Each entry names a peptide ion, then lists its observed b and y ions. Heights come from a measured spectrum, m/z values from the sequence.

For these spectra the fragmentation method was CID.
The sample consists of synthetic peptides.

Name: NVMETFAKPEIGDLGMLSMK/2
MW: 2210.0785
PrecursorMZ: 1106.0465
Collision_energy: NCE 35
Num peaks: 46
345.16 10 b3
365.19 23 y3
474.20 13 b4
478.27 19 y4
532.78 1 y10^2+
574.28 6 b10^2+
575.25 24 b5
597.30 1 y11^2+
609.31 15 y5
659.33 12 b12^2+
666.33 38 y6
709.87 6 y13^2+
716.84 4 b13^2+
722.32 37 b6
745.39 4 y14^2+
779.42 240 y7
793.35 103 b7
801.90 13 b15^2+
818.93 14 y15^2+
867.42 8 b16^2+
869.45 71 y16^2+
894.44 17 y8
921.45 24 b8
933.97 18 y17^2+
951.46 96 y9
967.47 7 b18^2+
999.49 114 y18^2+
1018.50 8 b9
1064.55 61 y10
1147.55 24 b10
1193.59 19 y11
1260.63 48 b11
1290.64 999 y12
1317.65 8 b12
1418.74 209 y13
1432.68 168 b13
1489.78 142 y14
1545.76 28 b14
1602.78 12 b15
1636.84 58 y15
1733.82 20 b16
1737.89 29 y16
1846.91 32 b17
1866.93 13 y17
1933.94 14 b18
1997.97 7 y18

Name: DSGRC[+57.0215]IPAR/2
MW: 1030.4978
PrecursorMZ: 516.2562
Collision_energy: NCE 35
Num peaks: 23
175.12 48 y1
203.07 5 b2
208.60 1 b4^2+
246.16 4 y2
260.09 3 b3
288.61 3 b5^2+
308.67 2 y5^2+
343.21 95 y3
345.16 12 b6^2+
393.68 10 b7^2+
415.23 28 y7^2+
416.19 24 b4
429.20 12 b8^2+
456.29 34 y4
458.74 999 y8^2+
576.22 21 b5
616.32 65 y5
689.30 75 b6
772.42 2 y6
786.36 5 b7
829.45 17 y7
857.39 80 b8
916.48 1 y8

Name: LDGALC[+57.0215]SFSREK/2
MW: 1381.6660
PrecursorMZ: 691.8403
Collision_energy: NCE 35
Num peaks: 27
229.12 15 b2
276.16 12 y2
286.14 24 b3
357.18 60 b4
377.20 2 y6^2+
432.26 44 y3
457.21 25 y7^2+
470.26 17 b5
513.76 51 y8^2+
519.29 72 y4
549.27 27 y9^2+
577.78 999 y10^2+
618.79 34 b11^2+
630.29 10 b6
635.30 117 y11^2+
666.36 86 y5
717.32 5 b7
753.39 181 y6
864.39 6 b8
913.42 286 y7
951.42 4 b9
1026.50 107 y8
1097.54 4 y9
1107.53 30 b10
1154.56 28 y10
1236.57 55 b11
1269.59 3 y11

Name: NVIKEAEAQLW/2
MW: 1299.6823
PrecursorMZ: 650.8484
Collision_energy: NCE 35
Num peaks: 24
205.10 198 y1
214.12 115 b2
318.18 679 y2
327.20 168 b3
328.19 24 b6^2+
428.23 104 b8^2+
446.24 182 y3
455.30 32 b4
492.26 371 b9^2+
517.28 345 y4
544.29 88 y9^2+
548.80 976 b10^2+
584.34 70 b5
593.83 46 y10^2+
655.38 46 b6
717.36 33 y6
784.42 587 b7
846.40 74 y7
855.46 370 b8
974.49 173 y8
983.52 999 b9
1087.58 322 y9
1096.60 592 b10
1186.65 2 y10

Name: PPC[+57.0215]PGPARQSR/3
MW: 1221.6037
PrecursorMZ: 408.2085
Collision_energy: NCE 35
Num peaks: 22
175.12 10 y1
195.11 18 b2
262.15 9 y2
273.66 3 y4^2+
309.18 4 y5^2+
355.14 48 b3
357.70 8 y6^2+
386.21 73 y7^2+
390.21 64 y3
417.21 20 b8^2+
434.74 322 y8^2+
481.24 16 b9^2+
509.22 32 b5
514.76 243 y9^2+
524.75 21 b10^2+
546.31 3 y4
563.28 999 y10^2+
677.31 3 b7
714.40 1 y6
771.42 1 y7
833.41 1 b8
868.47 4 y8

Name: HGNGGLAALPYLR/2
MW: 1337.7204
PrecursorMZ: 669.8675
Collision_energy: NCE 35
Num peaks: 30
195.09 57 b2
288.20 7 y2
304.15 1 b7^2+
309.13 32 b3
366.15 24 b4
396.21 3 b9^2+
402.24 1 y7^2+
423.17 35 b5
444.74 3 b10^2+
451.27 14 y3
487.30 2 y9^2+
526.27 3 b11^2+
536.26 138 b6
548.32 413 y4
582.81 4 b12^2+
601.34 12 y12^2+
607.29 131 b7
661.40 999 y5
678.33 51 b8
732.44 246 y6
791.42 267 b9
803.48 333 y7
888.47 8 b10
916.56 82 y8
973.58 79 y9
1030.60 250 y10
1051.53 15 b11
1144.65 349 y11
1164.62 37 b12
1201.67 222 y12

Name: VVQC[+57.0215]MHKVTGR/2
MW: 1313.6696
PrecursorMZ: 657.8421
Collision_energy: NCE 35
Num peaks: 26
199.14 45 b2
232.14 79 y2
327.20 132 b3
333.19 370 y3
349.21 28 y6^2+
378.17 6 b6^2+
414.73 46 y7^2+
432.26 675 y4
442.22 8 b7^2+
487.23 119 b4
494.74 400 y8^2+
542.28 189 b9^2+
558.77 999 y9^2+
560.35 689 y5
608.31 827 y10^2+
618.27 213 b5
697.41 929 y6
755.33 376 b6
828.45 486 y7
883.43 624 b7
982.50 304 b8
988.48 793 y8
1083.54 191 b9
1116.54 439 y9
1140.57 137 b10
1215.61 6 y10